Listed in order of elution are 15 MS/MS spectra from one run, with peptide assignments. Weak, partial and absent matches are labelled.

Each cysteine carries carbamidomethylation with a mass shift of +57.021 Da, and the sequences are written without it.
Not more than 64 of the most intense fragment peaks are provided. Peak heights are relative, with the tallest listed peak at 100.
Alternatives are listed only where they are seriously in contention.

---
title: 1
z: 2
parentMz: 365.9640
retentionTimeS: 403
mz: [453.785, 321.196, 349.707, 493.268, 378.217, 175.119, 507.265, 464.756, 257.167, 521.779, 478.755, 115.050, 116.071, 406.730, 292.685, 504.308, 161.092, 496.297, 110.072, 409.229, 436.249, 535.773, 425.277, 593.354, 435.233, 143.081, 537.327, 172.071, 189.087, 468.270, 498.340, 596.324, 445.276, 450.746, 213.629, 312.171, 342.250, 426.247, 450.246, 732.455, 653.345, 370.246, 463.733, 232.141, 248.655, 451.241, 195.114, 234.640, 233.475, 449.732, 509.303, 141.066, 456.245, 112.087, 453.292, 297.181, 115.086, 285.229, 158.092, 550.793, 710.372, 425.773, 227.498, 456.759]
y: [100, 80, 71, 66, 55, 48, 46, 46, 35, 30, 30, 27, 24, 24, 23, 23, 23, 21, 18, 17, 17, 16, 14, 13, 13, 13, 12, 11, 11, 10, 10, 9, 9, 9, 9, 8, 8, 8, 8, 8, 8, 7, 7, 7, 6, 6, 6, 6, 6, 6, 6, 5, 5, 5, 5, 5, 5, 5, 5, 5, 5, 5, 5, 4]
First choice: unassigned

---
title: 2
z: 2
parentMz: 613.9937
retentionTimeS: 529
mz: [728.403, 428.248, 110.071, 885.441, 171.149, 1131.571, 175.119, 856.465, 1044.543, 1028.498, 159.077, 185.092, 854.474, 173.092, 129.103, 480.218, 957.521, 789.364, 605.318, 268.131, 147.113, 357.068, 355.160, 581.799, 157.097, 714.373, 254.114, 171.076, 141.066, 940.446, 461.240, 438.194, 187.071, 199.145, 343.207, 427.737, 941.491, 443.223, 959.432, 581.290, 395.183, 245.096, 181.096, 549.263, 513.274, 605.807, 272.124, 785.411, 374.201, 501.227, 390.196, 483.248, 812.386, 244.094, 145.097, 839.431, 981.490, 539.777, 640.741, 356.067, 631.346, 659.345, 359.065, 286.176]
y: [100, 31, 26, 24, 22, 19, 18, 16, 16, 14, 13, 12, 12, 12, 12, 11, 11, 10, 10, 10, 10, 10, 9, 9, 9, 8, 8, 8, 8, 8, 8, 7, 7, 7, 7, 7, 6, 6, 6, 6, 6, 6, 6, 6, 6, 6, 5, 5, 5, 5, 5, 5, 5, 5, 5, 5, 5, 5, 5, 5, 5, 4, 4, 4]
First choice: no reliable match

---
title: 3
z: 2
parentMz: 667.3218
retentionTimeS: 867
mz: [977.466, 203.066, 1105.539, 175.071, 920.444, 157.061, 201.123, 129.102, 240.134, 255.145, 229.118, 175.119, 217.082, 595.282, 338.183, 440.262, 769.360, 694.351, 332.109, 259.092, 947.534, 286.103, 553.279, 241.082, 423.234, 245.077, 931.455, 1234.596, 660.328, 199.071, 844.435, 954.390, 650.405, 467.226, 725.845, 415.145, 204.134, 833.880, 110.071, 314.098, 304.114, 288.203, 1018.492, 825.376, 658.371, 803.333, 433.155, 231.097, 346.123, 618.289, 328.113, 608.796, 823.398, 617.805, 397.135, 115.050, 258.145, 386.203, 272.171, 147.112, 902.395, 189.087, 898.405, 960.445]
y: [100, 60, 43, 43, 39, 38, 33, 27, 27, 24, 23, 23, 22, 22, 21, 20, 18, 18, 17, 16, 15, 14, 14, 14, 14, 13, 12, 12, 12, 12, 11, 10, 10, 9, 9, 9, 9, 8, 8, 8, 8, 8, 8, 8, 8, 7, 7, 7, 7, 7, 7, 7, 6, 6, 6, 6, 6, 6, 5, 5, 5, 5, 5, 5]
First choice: unknown

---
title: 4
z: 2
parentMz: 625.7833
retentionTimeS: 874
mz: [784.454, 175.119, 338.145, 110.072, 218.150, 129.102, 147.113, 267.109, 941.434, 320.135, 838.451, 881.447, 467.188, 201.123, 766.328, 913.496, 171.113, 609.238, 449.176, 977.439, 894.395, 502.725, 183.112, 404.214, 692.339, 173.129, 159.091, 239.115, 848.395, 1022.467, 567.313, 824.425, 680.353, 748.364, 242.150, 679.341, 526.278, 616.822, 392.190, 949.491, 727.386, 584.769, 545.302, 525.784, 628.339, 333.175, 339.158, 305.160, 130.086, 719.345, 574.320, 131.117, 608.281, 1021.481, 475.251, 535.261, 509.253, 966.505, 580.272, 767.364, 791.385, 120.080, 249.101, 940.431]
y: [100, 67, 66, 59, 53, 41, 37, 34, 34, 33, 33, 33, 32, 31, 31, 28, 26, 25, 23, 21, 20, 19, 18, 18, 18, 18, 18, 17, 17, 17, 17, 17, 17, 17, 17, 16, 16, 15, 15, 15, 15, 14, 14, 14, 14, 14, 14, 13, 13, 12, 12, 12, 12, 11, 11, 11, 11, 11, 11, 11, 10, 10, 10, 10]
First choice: not identified
Seems to contain ions of: EAHEPLAVADAK (2+, m/z 625.82): 147.113 y1, 218.150 y2, 333.175 y3, 338.145 b3, 404.214 y4, 467.188 b4, 574.320 y6, 748.364 b7, 784.454 y8, 913.496 y9

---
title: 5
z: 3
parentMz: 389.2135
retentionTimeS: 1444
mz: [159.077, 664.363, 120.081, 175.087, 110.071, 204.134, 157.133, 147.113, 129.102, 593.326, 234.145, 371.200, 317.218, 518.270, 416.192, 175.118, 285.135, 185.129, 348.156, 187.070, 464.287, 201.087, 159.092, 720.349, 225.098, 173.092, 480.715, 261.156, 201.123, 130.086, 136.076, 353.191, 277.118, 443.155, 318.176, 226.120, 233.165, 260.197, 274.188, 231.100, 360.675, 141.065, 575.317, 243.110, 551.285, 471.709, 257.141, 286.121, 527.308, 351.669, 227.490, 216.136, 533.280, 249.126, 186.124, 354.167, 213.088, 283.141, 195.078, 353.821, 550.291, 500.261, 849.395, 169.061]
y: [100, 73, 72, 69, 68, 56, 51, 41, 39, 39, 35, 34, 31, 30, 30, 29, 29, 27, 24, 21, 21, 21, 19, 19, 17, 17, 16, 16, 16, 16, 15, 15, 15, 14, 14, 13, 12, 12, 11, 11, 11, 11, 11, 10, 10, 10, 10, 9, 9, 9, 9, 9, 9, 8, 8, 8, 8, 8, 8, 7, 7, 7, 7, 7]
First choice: unknown

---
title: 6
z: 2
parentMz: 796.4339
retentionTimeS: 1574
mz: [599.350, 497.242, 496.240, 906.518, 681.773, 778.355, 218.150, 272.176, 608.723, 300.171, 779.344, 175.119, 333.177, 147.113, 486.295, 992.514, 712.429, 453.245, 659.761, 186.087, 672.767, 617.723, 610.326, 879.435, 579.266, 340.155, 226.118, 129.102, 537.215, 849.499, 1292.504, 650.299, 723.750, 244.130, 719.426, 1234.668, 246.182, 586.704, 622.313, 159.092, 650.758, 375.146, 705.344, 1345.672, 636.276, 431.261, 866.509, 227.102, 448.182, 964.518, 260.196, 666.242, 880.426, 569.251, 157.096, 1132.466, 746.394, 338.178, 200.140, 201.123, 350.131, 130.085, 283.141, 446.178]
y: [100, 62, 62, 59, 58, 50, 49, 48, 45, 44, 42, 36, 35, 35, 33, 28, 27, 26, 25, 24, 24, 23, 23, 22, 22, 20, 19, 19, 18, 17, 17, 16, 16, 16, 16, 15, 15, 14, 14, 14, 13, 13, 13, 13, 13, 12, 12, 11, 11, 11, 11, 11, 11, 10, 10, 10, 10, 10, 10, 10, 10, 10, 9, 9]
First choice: unidentified

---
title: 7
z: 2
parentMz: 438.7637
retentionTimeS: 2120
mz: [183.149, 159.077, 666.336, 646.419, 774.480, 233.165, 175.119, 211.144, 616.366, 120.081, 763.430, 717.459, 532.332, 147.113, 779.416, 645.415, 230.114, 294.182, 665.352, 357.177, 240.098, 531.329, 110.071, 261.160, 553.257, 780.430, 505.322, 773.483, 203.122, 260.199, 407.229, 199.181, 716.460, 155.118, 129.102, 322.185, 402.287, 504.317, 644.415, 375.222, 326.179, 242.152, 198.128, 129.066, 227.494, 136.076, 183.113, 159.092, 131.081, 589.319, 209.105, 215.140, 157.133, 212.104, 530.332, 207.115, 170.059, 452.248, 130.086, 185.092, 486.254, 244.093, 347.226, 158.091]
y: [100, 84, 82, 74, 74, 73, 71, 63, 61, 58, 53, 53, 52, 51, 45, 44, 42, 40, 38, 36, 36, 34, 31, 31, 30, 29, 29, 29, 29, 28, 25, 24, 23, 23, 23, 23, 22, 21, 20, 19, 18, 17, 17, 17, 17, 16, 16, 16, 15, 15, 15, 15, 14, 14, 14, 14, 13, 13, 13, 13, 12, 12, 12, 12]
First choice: IFLQDIK, 0.80
Peak annotations: 147.113 y1, 260.199 y2, 375.222 y3, 616.366 y5, 763.430 y6, 261.160 b2, 129.102 y1-H2O, 130.086 y1-NH3, 486.254 y4-NH3, 233.165 a2, 120.081 immonium F

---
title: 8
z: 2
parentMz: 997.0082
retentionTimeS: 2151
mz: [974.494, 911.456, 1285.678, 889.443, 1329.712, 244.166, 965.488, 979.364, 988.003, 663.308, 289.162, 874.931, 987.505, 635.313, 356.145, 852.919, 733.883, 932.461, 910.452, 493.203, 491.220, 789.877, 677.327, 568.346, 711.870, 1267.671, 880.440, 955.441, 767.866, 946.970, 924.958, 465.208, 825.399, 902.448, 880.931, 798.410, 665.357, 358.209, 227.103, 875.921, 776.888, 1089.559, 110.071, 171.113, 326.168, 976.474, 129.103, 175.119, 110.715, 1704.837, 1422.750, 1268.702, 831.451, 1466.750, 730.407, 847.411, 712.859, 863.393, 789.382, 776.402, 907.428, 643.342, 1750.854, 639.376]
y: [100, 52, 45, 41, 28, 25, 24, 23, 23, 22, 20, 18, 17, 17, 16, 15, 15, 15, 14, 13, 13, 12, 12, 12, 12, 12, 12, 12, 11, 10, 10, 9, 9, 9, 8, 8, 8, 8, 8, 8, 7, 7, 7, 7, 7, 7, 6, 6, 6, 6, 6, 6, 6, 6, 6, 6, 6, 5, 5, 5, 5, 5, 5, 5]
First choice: none found

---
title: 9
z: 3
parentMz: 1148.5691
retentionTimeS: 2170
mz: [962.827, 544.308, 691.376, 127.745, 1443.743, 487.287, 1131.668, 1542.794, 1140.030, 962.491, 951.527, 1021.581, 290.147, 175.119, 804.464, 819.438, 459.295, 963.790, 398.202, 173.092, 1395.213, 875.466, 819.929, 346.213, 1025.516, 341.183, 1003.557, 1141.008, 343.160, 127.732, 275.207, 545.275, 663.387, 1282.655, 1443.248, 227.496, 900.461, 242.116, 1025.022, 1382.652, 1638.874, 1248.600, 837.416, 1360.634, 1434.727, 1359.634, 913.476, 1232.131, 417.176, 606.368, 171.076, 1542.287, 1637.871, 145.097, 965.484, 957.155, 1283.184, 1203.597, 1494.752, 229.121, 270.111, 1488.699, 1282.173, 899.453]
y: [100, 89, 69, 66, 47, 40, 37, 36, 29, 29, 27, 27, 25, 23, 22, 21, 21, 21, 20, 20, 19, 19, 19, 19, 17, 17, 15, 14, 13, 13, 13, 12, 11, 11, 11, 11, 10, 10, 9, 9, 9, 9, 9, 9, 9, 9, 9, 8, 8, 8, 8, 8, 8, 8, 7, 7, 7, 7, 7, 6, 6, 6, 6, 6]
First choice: none found

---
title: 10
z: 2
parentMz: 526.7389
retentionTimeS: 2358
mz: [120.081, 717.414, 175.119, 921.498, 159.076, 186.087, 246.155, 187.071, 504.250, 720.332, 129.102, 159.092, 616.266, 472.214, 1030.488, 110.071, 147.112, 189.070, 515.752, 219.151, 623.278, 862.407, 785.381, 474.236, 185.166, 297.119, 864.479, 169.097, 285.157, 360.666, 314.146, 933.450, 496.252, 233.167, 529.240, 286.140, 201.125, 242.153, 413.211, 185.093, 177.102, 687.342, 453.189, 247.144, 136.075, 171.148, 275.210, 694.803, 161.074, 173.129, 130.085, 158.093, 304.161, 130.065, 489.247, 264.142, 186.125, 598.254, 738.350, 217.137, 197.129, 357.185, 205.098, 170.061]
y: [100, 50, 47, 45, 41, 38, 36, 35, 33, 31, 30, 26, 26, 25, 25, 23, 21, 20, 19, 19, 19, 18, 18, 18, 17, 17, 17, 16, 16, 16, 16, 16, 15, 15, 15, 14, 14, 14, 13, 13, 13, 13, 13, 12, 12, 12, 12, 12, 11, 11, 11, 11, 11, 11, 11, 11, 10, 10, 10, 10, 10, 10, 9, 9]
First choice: unknown

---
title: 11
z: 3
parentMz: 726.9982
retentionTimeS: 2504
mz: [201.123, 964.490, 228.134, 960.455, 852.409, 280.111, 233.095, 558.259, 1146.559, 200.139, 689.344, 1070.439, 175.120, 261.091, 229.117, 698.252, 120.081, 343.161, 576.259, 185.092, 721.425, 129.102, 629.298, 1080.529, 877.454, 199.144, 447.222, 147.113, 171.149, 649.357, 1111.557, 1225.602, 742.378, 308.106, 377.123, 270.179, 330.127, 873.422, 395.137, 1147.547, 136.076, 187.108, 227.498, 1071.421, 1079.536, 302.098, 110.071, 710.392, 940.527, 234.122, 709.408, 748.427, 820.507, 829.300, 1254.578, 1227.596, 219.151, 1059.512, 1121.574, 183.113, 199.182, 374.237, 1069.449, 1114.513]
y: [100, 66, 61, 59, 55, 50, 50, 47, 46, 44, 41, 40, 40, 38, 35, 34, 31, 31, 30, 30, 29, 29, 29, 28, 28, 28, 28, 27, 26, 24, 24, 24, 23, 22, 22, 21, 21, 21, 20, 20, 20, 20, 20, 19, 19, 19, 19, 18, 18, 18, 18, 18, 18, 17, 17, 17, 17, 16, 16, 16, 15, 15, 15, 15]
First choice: none found
Seems to contain ions of: EMLNLYIENEGK (2+, m/z 726.86): 147.113 y1, 261.091 b2, 447.222 y4, 576.259 y5, 689.344 y6, 852.409 y7, 877.454 b7, 1079.536 y9

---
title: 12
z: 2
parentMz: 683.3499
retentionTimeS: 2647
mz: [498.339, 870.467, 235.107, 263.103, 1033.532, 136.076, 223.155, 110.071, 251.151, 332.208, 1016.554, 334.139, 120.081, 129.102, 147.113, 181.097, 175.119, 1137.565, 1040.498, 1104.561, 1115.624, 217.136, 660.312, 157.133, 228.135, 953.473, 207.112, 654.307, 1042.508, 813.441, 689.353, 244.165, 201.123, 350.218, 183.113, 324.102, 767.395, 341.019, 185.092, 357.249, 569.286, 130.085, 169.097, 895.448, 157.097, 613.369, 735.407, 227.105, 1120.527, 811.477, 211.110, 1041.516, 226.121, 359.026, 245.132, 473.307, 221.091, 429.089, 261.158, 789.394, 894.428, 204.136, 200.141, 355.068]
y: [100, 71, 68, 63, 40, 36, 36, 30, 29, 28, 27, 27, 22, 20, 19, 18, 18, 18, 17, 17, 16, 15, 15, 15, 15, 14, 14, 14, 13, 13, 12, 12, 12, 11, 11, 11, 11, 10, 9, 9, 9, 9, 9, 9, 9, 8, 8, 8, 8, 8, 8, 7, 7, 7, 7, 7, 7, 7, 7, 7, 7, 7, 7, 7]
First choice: none found

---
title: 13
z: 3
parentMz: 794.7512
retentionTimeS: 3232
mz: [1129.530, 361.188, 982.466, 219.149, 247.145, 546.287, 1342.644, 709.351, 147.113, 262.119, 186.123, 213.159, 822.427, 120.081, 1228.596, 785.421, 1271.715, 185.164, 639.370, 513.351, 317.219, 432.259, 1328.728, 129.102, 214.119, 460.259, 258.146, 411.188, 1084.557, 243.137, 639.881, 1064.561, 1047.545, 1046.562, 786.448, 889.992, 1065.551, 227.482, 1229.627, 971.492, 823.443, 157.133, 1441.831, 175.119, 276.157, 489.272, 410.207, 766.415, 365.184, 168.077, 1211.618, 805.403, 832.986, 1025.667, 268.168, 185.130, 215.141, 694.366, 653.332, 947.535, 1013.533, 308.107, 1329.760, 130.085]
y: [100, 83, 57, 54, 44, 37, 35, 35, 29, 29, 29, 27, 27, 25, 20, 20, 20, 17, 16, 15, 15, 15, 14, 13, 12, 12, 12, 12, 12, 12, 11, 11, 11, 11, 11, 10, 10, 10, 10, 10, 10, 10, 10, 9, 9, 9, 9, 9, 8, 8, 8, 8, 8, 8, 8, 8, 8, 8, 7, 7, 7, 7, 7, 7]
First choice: VLVIGLGNSGCDIASELSHIAEK, 0.60
Peak annotations: 147.113 y1, 276.157 y2, 1013.533 y9, 1084.557 y10, 213.159 b2, 129.102 y1-H2O, 130.085 y1-NH3, 258.146 y2-H2O, 185.164 a2
Further peaks fit a co-eluting peptide: VFNVFCLYGNVEK (2+, m/z 794.89): 247.145 b2, 361.188 b3, 460.259 b4, 546.287 y5, 709.351 y6, 982.466 y8, 1129.530 y9, 1228.596 y10, 1342.644 y11

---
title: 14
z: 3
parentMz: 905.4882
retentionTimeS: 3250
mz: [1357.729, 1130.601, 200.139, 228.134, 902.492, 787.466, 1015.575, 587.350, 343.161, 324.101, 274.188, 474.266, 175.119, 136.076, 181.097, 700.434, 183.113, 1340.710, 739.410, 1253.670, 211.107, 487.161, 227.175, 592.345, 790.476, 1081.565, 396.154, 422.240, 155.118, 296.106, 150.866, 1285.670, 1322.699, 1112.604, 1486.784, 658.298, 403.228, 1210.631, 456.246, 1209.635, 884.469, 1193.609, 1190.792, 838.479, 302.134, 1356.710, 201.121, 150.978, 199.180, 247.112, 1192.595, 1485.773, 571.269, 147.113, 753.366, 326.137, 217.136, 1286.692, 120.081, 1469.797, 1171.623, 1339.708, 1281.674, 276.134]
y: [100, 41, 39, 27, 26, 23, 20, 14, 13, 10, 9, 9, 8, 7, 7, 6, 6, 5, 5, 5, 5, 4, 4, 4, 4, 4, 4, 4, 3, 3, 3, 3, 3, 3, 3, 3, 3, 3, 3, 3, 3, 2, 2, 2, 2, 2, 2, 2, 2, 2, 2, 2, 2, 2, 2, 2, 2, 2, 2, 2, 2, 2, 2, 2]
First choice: unknown

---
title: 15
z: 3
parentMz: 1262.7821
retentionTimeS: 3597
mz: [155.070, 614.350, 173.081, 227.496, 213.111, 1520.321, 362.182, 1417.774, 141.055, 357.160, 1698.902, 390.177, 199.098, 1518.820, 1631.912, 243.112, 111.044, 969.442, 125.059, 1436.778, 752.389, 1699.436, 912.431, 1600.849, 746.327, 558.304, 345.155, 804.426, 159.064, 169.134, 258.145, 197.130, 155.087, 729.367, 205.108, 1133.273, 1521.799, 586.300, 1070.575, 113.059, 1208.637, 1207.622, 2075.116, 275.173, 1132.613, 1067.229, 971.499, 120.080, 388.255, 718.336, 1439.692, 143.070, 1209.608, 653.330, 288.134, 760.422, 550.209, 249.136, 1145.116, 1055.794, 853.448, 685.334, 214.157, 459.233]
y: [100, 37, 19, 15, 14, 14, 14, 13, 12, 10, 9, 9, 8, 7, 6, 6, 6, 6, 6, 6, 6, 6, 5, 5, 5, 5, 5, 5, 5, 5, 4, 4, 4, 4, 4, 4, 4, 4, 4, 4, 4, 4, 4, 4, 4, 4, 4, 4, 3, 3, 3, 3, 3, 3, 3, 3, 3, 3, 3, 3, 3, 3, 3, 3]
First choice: not identified

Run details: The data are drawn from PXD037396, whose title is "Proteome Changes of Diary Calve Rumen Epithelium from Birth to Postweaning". Species sampled: Bos taurus. Cleavage enzyme: trypsin. MS/MS on Q Exactive HF, fragmentation by HCD.